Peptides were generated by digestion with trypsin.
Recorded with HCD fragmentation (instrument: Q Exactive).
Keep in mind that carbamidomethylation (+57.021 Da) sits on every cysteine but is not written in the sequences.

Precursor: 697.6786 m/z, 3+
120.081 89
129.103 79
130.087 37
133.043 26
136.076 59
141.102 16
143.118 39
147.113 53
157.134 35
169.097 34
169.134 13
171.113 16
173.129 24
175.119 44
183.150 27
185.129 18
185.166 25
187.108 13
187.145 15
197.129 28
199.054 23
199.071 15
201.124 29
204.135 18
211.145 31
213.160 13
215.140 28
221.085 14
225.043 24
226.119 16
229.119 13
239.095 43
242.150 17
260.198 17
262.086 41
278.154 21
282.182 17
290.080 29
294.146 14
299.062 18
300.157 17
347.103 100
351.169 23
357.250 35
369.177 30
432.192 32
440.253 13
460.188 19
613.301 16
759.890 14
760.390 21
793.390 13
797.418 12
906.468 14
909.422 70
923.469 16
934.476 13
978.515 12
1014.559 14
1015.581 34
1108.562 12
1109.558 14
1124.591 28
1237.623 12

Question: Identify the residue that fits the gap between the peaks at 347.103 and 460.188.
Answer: The difference is 113.085, which corresponds to leucine or isoleucine (L/I), residue mass 113.084.

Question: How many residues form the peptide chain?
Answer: It contains 19 residues.

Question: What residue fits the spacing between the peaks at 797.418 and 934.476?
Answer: Observed 137.058, residue mass 137.059, matched to histidine (H).

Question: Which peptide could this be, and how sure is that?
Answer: CEGIIPALESSHALAYTMK
Reliability: secure

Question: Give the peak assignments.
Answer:
147.11 → y1 +K
278.15 → y2 +M
613.30 → y5 +AYT
797.42 → y7 +AL
934.48 → y8 +H
1108.56 → y10 +SS
759.89 → y14++
290.08 → b2 +CE
347.10 → b3 +G
460.19 → b4 +I
129.10 → y1-H2O
130.09 → y1-NH3
133.04 → a1
262.09 → a2
432.19 → a4
282.18 → internal IPA
300.16 → internal EGI
136.08 → Y immonium
760.39 → y14++ isotope
1109.56 → y10 isotope

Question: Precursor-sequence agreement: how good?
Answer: Theoretical m/z = 697.6798, thus error = -1.8 ppm.

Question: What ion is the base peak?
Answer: m/z 347.103 is identified as b3, representing the first 3 residues (CEG), charge 1+.

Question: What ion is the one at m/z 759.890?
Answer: m/z 759.890 is y14++: the last 14 residues (PALESSHALAYTMK), charge 2+.